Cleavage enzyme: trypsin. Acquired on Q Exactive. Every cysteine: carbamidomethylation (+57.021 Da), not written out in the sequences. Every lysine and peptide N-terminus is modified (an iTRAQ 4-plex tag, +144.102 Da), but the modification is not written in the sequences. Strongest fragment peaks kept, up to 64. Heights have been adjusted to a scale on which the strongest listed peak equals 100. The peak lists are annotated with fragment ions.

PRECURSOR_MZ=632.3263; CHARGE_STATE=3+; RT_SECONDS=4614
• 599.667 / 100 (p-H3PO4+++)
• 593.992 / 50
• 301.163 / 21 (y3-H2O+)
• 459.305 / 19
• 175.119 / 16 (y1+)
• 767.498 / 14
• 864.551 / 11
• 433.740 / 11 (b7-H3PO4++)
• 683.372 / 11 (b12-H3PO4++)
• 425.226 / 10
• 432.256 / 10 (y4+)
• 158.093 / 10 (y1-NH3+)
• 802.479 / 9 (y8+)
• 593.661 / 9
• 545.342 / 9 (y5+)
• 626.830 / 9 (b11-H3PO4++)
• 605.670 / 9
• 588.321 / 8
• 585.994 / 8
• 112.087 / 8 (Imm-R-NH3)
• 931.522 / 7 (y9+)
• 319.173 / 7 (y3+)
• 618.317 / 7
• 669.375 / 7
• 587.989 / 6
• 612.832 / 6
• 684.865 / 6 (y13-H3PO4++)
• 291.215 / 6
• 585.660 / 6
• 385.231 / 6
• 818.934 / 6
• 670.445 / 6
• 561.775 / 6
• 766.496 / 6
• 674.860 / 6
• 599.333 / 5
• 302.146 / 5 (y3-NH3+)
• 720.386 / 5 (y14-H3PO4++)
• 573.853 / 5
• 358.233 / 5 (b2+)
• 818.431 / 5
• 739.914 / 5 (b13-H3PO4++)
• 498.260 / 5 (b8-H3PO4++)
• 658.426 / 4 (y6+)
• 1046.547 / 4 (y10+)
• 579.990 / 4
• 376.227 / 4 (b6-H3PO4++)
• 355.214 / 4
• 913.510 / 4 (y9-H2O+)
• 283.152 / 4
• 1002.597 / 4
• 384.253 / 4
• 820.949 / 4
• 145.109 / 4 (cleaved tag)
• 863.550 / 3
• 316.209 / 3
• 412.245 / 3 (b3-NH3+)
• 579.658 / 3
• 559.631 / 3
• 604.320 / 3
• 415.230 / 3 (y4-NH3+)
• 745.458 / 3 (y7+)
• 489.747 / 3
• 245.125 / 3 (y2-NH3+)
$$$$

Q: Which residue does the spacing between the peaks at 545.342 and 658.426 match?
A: The residue mass of leucine or isoleucine (L/I) is 113.084, which matches the gap of 113.084.

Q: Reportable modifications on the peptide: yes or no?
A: Yes, the following: phosphorylation on S5.

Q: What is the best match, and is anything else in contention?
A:
1. GRAPS(+79.97)RDEGSLLLGSR | almost certain, 99%

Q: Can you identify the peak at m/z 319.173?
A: The peak at m/z 319.173 is assigned to y3+, which represents the last 3 residues (GSR), charge 1+.

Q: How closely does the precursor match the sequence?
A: Referenced to the computed m/z of 632.3254, the error is +1.4 ppm.